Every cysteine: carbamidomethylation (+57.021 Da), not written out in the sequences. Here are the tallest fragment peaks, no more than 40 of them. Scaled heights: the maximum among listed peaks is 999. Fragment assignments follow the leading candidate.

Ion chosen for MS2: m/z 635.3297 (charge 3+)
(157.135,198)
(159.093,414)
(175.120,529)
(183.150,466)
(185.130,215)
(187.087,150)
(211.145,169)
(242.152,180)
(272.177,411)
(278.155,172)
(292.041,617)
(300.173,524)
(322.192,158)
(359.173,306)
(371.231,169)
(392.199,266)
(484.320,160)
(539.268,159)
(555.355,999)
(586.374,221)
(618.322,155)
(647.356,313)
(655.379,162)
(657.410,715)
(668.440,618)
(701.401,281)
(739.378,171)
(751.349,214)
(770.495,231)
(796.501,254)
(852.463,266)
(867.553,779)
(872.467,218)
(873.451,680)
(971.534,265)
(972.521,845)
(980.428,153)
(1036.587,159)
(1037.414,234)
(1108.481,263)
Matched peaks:
278.155  y2 +MK
392.199  y3 +N
539.268  y4 +F
751.349  y6 +DP
980.428  y8 +ND
1108.481  y10 +AG
371.231  b3 +KEL
484.320  b4 +L
555.355  b5 +A
668.440  b6 +L
796.501  b7 +Q
359.173  internal-PFN
Putative peptide: KELLALQAGNDDPFNMK
Probability: 0.99
Competing matches: nothing close
PTMs: none | Elemental formula: C83H134N22O27S | Error: +8.6 ppm | Explained intensity: 28% | Backbone bonds with an ion: 10 of 16 | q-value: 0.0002 | Order not fixed by the main ion series: K1-L3, A8-G9, N10-D11, D12-P13, M16-K17
Apparently also in the isolation window: VVSQHSTILAPIAVQAIR (3+, m/z 635.05): y1 175.120, y5 586.374, y6 657.410, b7 739.378, y7 770.495, b8 852.463, y8 867.553, b10 1036.587

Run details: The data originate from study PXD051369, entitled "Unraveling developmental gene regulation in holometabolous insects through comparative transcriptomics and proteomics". Organism: Bombyx mori. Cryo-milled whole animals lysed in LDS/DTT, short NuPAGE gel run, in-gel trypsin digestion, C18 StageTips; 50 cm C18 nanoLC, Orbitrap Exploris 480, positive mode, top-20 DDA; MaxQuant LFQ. Conditions of this sample: material: whole animal; time: egg, freshly laid (white); stage: egg. Proteins were subjected to digestion with trypsin. Instrument and fragmentation method: Orbitrap Exploris 480, HCD.